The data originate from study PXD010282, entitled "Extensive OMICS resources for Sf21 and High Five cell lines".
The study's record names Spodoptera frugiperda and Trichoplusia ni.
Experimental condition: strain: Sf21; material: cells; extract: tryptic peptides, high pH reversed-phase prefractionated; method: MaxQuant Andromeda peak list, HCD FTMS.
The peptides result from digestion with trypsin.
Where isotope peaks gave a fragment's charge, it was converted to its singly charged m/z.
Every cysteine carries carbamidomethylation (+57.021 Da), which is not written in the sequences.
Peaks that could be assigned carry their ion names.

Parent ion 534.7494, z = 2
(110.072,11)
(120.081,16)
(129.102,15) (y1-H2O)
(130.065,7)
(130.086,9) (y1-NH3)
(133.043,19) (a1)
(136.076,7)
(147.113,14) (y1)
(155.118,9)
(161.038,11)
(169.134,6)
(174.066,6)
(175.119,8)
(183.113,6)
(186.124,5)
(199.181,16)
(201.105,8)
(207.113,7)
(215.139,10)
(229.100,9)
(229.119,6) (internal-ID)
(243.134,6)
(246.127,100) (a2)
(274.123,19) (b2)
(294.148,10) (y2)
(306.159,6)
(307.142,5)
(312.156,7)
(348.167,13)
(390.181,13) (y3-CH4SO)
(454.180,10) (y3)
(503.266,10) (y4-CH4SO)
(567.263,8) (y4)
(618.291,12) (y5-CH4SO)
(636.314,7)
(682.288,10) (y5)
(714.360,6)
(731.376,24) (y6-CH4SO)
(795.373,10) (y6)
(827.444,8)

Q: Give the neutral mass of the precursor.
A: 1067.484 Da, which is the difference m/z − 1.00728 multiplied by 2.

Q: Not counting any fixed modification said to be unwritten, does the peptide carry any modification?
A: Yes, it is modified: oxidation on M7.

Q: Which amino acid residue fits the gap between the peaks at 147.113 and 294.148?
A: The gap comes to 147.035. The residue that fits is methionine (M) with oxidation, residue mass 147.035.

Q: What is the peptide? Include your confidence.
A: CIIDICM(+15.99)K - confident, 99%